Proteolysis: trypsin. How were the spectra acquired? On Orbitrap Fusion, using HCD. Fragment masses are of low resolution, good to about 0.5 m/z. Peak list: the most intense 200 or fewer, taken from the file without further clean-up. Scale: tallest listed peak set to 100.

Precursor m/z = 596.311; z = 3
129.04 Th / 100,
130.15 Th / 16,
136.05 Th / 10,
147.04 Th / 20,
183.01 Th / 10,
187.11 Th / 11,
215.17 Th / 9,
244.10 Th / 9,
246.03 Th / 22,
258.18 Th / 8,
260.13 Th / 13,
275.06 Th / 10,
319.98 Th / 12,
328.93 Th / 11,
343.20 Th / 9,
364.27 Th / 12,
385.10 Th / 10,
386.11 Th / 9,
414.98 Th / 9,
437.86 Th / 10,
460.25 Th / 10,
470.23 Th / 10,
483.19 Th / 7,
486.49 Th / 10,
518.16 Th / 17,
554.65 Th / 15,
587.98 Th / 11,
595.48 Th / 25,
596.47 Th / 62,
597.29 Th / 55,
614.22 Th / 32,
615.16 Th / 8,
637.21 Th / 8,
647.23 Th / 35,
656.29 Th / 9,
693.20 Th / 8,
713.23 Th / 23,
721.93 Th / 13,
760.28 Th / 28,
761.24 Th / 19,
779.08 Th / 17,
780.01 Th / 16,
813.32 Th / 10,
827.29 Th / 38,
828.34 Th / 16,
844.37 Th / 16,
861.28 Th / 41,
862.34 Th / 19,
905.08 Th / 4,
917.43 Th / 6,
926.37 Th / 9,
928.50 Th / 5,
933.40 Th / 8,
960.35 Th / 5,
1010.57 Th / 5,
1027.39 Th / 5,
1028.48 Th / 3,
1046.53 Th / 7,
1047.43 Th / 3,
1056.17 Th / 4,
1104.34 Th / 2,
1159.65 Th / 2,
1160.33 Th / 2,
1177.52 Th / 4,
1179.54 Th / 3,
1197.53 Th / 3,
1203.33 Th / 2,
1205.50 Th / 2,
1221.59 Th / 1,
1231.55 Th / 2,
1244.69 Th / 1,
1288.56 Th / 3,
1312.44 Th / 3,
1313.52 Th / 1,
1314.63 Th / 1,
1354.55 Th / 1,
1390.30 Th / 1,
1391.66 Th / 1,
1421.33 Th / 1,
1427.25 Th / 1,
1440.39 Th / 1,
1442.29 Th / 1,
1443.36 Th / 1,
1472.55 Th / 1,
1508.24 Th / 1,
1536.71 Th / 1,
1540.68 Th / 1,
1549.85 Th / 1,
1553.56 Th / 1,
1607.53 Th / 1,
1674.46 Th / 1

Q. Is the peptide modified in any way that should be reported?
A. No, none.

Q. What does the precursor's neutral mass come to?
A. 1785.911 Da; that is (m/z − 1.00728) times 3.

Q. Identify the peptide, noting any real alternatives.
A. KAVAEDVNVTLEDQQK - 0.99

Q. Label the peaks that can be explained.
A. [(129.04, "y1-H2O"), (861.28, "y7"), (827.29, "b8"), (647.23, "y5"), (614.22, "b6"), (760.28, "y6"), (713.23, "b7"), (147.04, "y1"), (862.34, "y7 M+1"), (518.16, "y4"), (844.37, "y7-NH3"), (828.34, "b8 M+1"), (183.01, "b2-NH3"), (385.10, "y3-H2O"), (275.06, "y2"), (926.37, "b9"), (615.16, "b6 M+1"), (693.20, "b13^2"), (1027.39, "b10"), (960.35, "y8"), (1288.56, "y11"), (1028.48, "b10 M+1")]

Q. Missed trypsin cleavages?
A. missed=1; after K1.

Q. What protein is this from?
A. Prefoldin subunit 4 (pfdn4.L, A0A8J0TSG1), residues 7 to 22.